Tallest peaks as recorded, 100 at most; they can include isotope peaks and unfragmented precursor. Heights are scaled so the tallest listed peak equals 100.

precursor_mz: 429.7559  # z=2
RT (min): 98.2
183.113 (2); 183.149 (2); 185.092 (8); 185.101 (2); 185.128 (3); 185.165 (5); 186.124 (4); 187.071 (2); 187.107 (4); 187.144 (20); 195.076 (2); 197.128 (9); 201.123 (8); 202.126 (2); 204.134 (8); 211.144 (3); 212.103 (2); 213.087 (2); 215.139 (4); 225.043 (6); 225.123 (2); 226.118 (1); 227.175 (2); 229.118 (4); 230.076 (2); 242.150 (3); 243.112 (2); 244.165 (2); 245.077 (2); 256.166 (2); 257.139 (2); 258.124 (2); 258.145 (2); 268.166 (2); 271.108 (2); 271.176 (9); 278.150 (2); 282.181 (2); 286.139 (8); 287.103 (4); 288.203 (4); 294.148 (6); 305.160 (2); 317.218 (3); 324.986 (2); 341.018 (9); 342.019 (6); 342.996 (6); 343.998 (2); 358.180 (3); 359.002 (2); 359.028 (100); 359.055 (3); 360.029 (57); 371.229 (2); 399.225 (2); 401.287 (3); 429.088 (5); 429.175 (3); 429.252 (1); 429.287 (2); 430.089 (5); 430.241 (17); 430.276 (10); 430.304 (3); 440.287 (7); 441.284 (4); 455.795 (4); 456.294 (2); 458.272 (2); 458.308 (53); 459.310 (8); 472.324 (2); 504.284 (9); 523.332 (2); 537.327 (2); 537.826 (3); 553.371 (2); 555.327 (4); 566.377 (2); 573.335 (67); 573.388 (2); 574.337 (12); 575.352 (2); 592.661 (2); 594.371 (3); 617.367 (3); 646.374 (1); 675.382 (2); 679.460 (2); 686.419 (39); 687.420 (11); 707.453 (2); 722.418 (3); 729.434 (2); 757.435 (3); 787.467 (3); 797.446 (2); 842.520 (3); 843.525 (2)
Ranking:
1. ATIDGLLR (confident, 99%)
Modifications: none; Formula: C37H67N11O12; Backbone bonds with an ion: 6 of 7; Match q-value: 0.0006
Interpreted peaks: 288.203 (y2) | 401.287 (y3) | 458.308 (y4) | 573.335 (y5) | 686.419 (y6) | 787.467 (y7) | 271.176 (y2-17) | 441.284 (y4-17) | 555.327 (y5-18) | 268.166 (b3-18) | 286.139 (internal IDG) | 399.225 (internal IDGL) | 459.310 (y4 iso1) | 574.337 (y5 iso1) | 687.420 (y6 iso1)

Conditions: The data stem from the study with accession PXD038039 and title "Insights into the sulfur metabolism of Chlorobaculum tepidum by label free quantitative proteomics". The specimen is from Chlorobaculum tepidum TLS. Experimental condition: material: whole cell lysate; time: 40 hours post incubation. The protease used was trypsin. Fragment ions were generated by HCD.